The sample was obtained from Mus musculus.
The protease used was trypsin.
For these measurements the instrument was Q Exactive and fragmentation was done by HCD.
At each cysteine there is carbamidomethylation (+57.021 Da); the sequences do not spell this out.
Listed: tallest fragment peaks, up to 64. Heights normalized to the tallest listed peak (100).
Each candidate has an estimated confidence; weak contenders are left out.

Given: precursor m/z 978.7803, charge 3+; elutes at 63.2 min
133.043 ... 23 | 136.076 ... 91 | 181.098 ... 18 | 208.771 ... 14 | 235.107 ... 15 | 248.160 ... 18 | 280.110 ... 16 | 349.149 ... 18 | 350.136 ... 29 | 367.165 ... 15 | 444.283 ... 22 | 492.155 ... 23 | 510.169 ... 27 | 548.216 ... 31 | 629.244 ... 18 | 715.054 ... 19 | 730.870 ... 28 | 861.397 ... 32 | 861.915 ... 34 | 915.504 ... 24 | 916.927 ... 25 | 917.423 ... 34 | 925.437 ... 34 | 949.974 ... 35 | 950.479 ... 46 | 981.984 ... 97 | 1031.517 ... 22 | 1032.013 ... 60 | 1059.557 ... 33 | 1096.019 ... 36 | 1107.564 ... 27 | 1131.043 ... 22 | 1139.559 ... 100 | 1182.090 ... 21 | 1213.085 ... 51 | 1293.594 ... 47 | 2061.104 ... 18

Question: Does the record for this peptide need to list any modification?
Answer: Yes: oxidation on M12.

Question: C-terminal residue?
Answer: K (lysine).

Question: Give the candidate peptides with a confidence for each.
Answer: EGYCFSEVLQNM[Oxidation]CQIGSSNRNPVTK
Probability: 99%

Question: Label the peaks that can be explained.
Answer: 1139.56 -> y20^2; 981.98 -> y17^2; 136.08 -> Y immonium; 1213.09 -> y21^2; 917.42 -> y16-NH3^2+i; 925.44 -> y16^2; 1059.56 -> y10; 350.14 -> b3; 730.87 -> y13^2; 510.17 -> b4; 916.93 -> y16-NH3^2; 915.50 -> y8; 133.04 -> C(cam) immonium; 492.16 -> b4-H2O; 1031.52 -> y18^2; 444.28 -> y4; 1131.04 -> y20-NH3^2; 248.16 -> y2; 235.11 -> int(FS)

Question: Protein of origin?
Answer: Fibrillin-1 (Fbn1, Q61554), residues 2338 to 2362.

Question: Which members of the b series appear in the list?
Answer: b3 and b4.

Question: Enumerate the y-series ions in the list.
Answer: y2, y4, y8, y10, y13, y16, y17, y18, y20 and y21.

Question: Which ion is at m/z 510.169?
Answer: mz=510.169; ion=b4; description=the first 4 residues (EGYC), charge 1+